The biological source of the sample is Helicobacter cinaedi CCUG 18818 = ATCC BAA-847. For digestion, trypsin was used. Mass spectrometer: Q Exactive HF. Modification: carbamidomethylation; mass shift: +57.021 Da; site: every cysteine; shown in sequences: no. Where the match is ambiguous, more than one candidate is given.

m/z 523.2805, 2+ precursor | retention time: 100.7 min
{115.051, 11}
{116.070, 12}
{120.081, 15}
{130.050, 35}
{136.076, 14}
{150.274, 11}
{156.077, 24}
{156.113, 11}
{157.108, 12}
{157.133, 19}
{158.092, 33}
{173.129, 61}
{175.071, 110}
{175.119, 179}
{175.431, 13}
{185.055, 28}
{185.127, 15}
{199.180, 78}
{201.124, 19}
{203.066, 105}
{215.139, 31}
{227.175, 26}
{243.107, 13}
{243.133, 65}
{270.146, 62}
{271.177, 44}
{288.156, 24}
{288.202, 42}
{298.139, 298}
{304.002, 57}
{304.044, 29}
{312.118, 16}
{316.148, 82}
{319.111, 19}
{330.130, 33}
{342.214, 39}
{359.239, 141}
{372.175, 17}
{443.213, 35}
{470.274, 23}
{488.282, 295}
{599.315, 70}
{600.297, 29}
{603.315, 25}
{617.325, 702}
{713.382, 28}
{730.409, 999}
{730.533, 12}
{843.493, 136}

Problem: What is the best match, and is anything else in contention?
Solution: DSILEEALR (almost certain)

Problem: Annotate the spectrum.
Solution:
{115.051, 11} unknown
{116.070, 12} unknown
{120.081, 15} unknown
{130.050, 35} unknown
{136.076, 14} unknown
{150.274, 11} unknown
{156.077, 24} unknown
{156.113, 11} unknown
{157.108, 12} y1-H2O+
{157.133, 19} internal AL-CO
{158.092, 33} y1-NH3+
{173.129, 61} internal SI-CO
{175.071, 110} a2+
{175.119, 179} y1+
{175.431, 13} unknown
{185.055, 28} b2-H2O+
{185.127, 15} internal AL
{199.180, 78} internal IL-CO
{201.124, 19} internal SI
{203.066, 105} b2+
{215.139, 31} internal LE-CO
{227.175, 26} internal IL
{243.107, 13} unknown
{243.133, 65} internal LE
{270.146, 62} unknown
{271.177, 44} y2-NH3+
{288.156, 24} a3+
{288.202, 42} y2+
{298.139, 298} b3-H2O+
{304.002, 57} unknown
{304.044, 29} unknown
{312.118, 16} internal EEA-H2O
{316.148, 82} b3+
{319.111, 19} unknown
{330.130, 33} internal EEA
{342.214, 39} y3-NH3+
{359.239, 141} y3+
{372.175, 17} internal LEE
{443.213, 35} internal LEEA
{470.274, 23} y4-H2O+
{488.282, 295} y4+
{599.315, 70} y5-H2O+
{600.297, 29} y5-NH3+
{603.315, 25} unknown
{617.325, 702} y5+
{713.382, 28} y6-NH3+
{730.409, 999} y6+
{730.533, 12} unknown
{843.493, 136} y7+